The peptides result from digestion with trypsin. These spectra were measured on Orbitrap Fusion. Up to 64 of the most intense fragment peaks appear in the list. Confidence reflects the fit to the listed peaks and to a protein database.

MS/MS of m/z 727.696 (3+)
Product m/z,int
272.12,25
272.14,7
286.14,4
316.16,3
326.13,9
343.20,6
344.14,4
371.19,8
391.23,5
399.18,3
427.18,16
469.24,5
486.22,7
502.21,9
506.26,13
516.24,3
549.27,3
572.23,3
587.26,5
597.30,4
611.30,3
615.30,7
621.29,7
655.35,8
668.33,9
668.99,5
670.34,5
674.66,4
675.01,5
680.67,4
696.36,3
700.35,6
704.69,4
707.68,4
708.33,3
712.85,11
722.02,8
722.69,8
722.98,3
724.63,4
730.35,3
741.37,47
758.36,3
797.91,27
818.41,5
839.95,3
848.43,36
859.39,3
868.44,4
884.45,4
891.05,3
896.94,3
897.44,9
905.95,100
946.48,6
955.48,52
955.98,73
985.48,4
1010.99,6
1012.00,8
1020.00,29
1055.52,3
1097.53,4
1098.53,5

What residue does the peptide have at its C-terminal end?
Lysine, written K.

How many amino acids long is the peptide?
Peptide length = 20 residues.

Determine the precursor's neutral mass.
Subtract 1.00728 from the m/z and multiply the result by 3: 2180.066 Da.

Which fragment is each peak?
391.23 (y3 +LMK), 506.26 (y4 +D), 621.29 (y5 +N(+0.98)), 1097.53 (y9), 549.27 (y9²⁺), 655.35 (y11²⁺ +LV), 712.85 (y12²⁺ +D), 741.37 (y13²⁺ +G), 797.91 (y14²⁺ +L), 848.43 (y15²⁺ +T), 905.95 (y16²⁺ +D), 955.48 (y17²⁺ +V), 1020.00 (y18²⁺ +E), 1055.52 (y19²⁺ +A), 272.12 (b3 +AAE), 371.19 (b4 +V), 486.22 (b5 +D), 587.26 (b6 +T), 700.35 (b7 +L), 985.48 (b10 +GDL), 896.94 (y16-H2O²⁺), 897.44 (y16-NH3²⁺), 946.48 (y17-H2O²⁺), 1010.99 (y18-H2O²⁺), 722.02 (precursor-NH3³⁺), 286.14 (internal LGD), 326.13 (internal EVD-H2O), 344.14 (internal EVD), 955.98 (y17²⁺ iso1)

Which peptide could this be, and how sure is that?
AAEVDTLGDLVSFNKN(+0.98)DLMK (confidence 95%)

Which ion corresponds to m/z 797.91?
At m/z 797.91 the ion is y14²⁺, which denotes the last 14 residues (LGDLVSFNKNDLMK), charge 2+.

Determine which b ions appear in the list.
b3, b4, b5, b6, b7 and b10.